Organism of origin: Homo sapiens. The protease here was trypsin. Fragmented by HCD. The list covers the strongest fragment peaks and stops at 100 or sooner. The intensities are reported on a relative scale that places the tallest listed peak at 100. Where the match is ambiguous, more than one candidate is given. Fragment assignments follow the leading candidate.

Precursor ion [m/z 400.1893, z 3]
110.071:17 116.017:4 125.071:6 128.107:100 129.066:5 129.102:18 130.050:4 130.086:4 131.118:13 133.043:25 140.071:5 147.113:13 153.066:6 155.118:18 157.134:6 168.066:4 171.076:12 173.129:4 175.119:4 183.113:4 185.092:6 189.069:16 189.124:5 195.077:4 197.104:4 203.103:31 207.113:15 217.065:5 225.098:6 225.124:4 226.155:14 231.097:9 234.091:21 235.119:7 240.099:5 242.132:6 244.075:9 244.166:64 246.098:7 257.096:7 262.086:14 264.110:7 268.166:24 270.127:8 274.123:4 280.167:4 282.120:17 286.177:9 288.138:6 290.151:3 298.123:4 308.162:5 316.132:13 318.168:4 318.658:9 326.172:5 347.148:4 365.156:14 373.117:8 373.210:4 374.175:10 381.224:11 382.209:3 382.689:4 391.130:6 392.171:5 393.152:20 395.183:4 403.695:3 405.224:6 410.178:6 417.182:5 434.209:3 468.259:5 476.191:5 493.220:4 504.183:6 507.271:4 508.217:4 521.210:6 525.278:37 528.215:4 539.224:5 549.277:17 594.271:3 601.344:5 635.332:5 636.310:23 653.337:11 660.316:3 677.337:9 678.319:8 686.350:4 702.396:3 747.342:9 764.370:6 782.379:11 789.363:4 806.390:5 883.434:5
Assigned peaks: 147.11 y1+ +K, 244.17 y2+ +P, 381.22 y3+ +H, 468.26 y4+ +S, 525.28 y5+ +G, 653.34 y6+ +Q, 782.38 y7+ +E, 883.43 y8+ +T, 316.13 b2+ +(+42.01)-LC(+57.02), 417.18 b3+ +T, 129.10 y1-H2O+, 130.09 y1-NH3+, 226.16 y2-H2O+, 507.27 y5-H2O+, 635.33 y6-H2O+, 636.31 y6-NH3+, 318.17 y6-H2O++, 318.66 y6-NH3++, 764.37 y7-H2O+, 382.69 y7-H2O++, 298.12 b2-H2O+, 528.22 b4-H2O+, 128.11 a1+, 288.14 a2+, 264.11 internal-GSH-H2O, 282.12 internal-GSH, 373.12 internal-C(+57.02)TE-H2O, 391.13 internal-C(+57.02)TE, 410.18 internal-QGSH, 110.07 immonium H, 133.04 immonium C(cam)
Candidate: (+42.01)-LC(+57.02)TEQGSHPK
How sure: 99%
Modified residues: acetylation on the N-terminus and carbamidomethylation on C2 | Formula: C49H79N15O18S | Error: +1.0 ppm | Explained intensity: 48% | Bond coverage: 8 of 9 | Protein: Myosin-11 (MYH11, P35749) | Organism: Homo sapiens | Order not shown by the fragments: L1-C2